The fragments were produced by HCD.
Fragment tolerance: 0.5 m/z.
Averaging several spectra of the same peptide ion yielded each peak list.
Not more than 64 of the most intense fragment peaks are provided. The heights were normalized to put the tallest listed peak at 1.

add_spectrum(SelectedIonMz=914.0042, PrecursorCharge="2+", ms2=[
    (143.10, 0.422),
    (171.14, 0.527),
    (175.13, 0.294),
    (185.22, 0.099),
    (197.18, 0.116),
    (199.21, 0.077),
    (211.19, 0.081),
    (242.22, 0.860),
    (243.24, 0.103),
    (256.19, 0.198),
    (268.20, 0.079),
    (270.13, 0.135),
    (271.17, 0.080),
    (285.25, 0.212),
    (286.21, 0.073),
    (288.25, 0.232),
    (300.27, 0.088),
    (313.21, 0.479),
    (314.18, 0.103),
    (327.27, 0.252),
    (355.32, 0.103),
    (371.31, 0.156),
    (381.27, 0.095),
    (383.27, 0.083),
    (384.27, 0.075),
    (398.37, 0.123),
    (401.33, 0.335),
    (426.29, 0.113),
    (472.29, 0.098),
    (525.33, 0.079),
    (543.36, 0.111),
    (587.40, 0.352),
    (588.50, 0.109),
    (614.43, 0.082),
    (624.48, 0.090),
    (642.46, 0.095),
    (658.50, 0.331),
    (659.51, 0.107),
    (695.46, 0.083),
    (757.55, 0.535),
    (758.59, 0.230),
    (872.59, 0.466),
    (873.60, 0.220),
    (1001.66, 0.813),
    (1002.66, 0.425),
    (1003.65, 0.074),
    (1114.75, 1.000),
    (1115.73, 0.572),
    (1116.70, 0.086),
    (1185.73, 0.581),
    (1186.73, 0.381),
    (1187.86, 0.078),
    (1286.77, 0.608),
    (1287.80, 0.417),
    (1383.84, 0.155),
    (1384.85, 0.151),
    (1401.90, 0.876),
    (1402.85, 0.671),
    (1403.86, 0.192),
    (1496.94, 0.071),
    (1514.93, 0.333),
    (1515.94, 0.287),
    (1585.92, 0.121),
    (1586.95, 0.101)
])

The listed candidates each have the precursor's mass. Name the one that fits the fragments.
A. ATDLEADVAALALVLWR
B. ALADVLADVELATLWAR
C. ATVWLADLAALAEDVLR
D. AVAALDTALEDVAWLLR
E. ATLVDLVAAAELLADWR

D

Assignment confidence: 99%
Peaks accounted for:
* 143.10 = a2
* 171.14 = b2
* 175.13 = y1
* 242.22 = b3
* 285.25 = a4
* 288.25 = y2
* 313.21 = b4
* 383.27 = y3-18
* 398.37 = a5
* 401.33 = y3
* 426.29 = b5
* 587.40 = y4
* 588.50 = y4 isotope
* 614.43 = a7
* 624.48 = b7-18
* 642.46 = b7
* 658.50 = y5
* 659.51 = y5 isotope
* 695.46 = b8-18
* 757.55 = y6
* 758.59 = y6 isotope
* 872.59 = y7
* 873.60 = y7 isotope
* 1001.66 = y8
* 1002.66 = y8 isotope
* 1114.75 = y9
* 1115.73 = y9 isotope
* 1185.73 = y10
* 1186.73 = y10 isotope
* 1286.77 = y11
* 1287.80 = y11 isotope
* 1383.84 = y12-18
* 1384.85 = y12-18 isotope
* 1401.90 = y12
* 1402.85 = y12 isotope
* 1496.94 = y13-18
* 1514.93 = y13
* 1515.94 = y13 isotope
* 1585.92 = y14
* 1586.95 = y14 isotope